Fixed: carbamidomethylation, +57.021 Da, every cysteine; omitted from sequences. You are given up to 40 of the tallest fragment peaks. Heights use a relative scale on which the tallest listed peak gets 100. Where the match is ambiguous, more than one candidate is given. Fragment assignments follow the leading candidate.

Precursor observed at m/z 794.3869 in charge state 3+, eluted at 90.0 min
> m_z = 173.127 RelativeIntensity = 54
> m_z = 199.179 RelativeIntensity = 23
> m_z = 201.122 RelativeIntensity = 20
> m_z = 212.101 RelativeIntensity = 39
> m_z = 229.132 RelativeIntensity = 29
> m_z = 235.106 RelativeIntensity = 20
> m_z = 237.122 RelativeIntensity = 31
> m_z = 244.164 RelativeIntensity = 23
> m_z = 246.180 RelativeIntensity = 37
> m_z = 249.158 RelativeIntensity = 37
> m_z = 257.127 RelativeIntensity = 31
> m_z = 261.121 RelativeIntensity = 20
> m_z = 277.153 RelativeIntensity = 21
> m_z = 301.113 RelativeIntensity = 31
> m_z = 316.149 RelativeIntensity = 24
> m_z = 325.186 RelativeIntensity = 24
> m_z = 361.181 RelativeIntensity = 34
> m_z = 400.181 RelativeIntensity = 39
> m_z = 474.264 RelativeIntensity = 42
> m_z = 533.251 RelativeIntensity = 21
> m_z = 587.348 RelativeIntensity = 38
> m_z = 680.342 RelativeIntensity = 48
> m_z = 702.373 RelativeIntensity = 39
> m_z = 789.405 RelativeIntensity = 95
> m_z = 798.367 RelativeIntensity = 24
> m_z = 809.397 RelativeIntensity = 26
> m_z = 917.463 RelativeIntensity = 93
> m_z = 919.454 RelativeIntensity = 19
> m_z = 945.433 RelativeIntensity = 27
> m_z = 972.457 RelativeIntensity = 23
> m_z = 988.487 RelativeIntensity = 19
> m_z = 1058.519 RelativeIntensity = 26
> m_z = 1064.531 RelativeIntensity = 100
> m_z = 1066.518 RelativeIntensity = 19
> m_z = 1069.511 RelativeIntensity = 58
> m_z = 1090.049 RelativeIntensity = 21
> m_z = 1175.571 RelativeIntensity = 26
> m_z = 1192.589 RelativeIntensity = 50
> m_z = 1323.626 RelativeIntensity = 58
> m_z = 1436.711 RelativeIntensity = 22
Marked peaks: y(3) +GT(+27.99)R 361.181, y(4) +L 474.264, y(5) +I 587.348, y(6) +D 702.373, y(7) +S 789.405, y(8) +Q 917.463, y(9) +F 1064.531, y(10) +Q 1192.589, y(11) +M 1323.626, y(12) +L 1436.711, b(5) 400.181, b(9) 798.367, b(10) +F 945.433, b(11) +L 1058.519, y(10)-NH3 1175.571, int(DGGA) 301.113, int(SDI) 316.149
Rank 1: VDGGAVANNFLMQFQSDILGT(+27.99)R
Est. probability: 0.85
Other candidates: anything else (prob. 0.15)
Modified residues: formylation on T21 | Calculated mass: 2380.1481 Da | Intensity explained: 54% | Cleavages seen: 12 of 21 | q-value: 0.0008 | Residues whose order the peaks leave open: V1-A5, V6-N9, G20-R22

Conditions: Protein digestion was performed with trypsin. Instrument: Orbitrap Fusion Lumos, HCD.